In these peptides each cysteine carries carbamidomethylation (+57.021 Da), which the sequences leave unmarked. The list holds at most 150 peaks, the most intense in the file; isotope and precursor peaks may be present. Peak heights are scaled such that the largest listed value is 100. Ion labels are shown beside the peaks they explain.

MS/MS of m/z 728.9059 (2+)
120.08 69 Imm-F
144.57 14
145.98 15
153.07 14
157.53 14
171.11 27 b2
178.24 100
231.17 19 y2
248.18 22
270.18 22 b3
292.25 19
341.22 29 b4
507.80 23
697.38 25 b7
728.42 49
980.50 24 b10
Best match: AVVAIENPADVFVI 90%
Elemental formula: C68H109N15O20; Monoisotopic mass: 1455.7973 Da; Share of listed intensity explained: 44%; Bonds covered: 6 of 13; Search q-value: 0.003; Cleavage: one end was not made by the enzyme; Residues the ladder does not order: A1-V2, I5-N7, P8-D10, V11-F12, V13-I14

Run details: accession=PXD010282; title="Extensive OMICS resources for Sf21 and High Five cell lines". Species in the dataset: Spodoptera frugiperda and Trichoplusia ni. Recorded for this sample: strain: High Five; material: cells; extract: tryptic peptides, high pH reversed-phase prefractionated; method: MaxQuant Andromeda peak list, HCD FTMS. The proteins underwent trypsin digestion. Note that fragments of known charge are reported as if singly charged.